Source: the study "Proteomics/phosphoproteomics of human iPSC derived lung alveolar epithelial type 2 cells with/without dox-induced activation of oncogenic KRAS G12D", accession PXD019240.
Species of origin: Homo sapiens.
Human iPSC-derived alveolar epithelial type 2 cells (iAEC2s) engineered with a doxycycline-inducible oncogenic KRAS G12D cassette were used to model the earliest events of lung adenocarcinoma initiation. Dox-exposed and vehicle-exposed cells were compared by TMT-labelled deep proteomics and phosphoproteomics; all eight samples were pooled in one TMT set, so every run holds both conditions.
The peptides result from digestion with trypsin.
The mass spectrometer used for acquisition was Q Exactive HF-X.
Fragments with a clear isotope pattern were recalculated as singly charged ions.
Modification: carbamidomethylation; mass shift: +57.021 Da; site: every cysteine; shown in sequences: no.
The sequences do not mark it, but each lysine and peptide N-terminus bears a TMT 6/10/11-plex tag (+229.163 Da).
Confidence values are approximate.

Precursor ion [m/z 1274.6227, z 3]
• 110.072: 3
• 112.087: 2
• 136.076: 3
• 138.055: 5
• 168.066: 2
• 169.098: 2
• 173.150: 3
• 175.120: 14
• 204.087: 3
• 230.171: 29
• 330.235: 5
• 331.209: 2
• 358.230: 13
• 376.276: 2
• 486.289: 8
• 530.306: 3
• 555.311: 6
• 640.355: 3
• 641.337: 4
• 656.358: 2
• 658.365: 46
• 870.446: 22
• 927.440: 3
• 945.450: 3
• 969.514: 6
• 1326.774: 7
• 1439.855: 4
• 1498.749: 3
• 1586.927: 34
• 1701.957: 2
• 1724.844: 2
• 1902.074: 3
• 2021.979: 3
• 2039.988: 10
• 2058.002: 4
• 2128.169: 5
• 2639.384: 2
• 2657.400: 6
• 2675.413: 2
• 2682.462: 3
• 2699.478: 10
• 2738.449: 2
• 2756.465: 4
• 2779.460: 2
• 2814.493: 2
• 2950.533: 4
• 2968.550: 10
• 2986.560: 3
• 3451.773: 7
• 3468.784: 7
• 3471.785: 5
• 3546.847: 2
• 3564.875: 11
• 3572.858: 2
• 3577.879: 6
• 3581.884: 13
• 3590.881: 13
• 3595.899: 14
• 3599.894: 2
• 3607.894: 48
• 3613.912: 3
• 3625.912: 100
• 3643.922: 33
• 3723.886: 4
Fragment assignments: 112.087 -> imm. R-NH3; 175.120 -> y1; 230.171 -> intact tag; 330.235 -> a1; 331.209 -> y3; 358.230 -> b1; 486.289 -> b2; 530.306 -> y6; 555.311 -> b3-H3PO4; 641.337 -> y7-NH3; 656.358 -> b4-H3PO4; 658.365 -> y7; 870.446 -> y9; 945.450 -> b7-H3PO4; 969.514 -> y10; 1326.774 -> y11; 1439.855 -> y12; 1586.927 -> y13; 1701.957 -> y14; 1902.074 -> y16; 2128.169 -> y18; 2779.460 -> y23
Candidates, best first:
- QQS(+79.97)TSSDRVSQT(+79.97)PESLDFLKVPDQGAAGVR 0.45
- QQS(+79.97)TSSDRVS(+79.97)QTPESLDFLKVPDQGAAGVR 0.20
- QQSTS(+79.97)SDRVSQT(+79.97)PESLDFLKVPDQGAAGVR 0.05
- QQSTSS(+79.97)DRVSQT(+79.97)PESLDFLKVPDQGAAGVR 0.05
- something else 0.25
Too few site-determining ions to place the modification firmly.